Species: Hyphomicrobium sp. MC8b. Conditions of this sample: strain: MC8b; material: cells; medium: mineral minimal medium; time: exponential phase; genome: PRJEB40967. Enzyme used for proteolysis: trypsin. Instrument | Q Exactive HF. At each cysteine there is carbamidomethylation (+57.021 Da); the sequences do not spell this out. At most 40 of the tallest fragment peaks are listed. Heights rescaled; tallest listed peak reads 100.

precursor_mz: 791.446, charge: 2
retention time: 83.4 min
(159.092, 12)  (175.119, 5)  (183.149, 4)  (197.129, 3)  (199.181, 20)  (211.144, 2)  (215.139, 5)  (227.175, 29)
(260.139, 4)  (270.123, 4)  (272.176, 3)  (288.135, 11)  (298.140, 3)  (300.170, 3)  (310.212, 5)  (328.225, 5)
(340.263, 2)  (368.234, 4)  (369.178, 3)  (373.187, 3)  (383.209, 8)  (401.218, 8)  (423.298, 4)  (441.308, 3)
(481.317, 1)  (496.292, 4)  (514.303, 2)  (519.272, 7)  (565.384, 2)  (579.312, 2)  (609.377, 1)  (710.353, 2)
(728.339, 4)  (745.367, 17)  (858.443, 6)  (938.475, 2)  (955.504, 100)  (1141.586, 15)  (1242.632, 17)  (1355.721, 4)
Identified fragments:
175.119 → y1
519.272 → y5
745.367 → y7
373.187 → y7++
955.504 → y9
1141.586 → y10
1242.632 → y11
1355.721 → y12
227.175 → b2
340.263 → b3
441.308 → b4
728.339 → y7-NH3
938.475 → y9-NH3
423.298 → b4-H2O
609.377 → b5-H2O
199.181 → a2
183.149 → internal-PL-CO
197.129 → internal-IT-H2O
211.144 → internal-PL
215.139 → internal-IT
260.139 → internal-TW-CO
270.123 → internal-TW-H2O
288.135 → internal-TW
298.140 → internal-PEA
310.212 → internal-LIT-H2O
328.225 → internal-LIT
369.178 → internal-PEAA
383.209 → internal-ITW-H2O
401.218 → internal-ITW
514.303 → internal-LITW
579.312 → internal-PLPEAA
159.092 → Imm-W
Peptide call: ILITWPLPEAAMAR
Est. probability: 99%
Other possibilities: none close
Chemical formula: C74H120N18O18S | Monoisotopic mass: 1580.8749 Da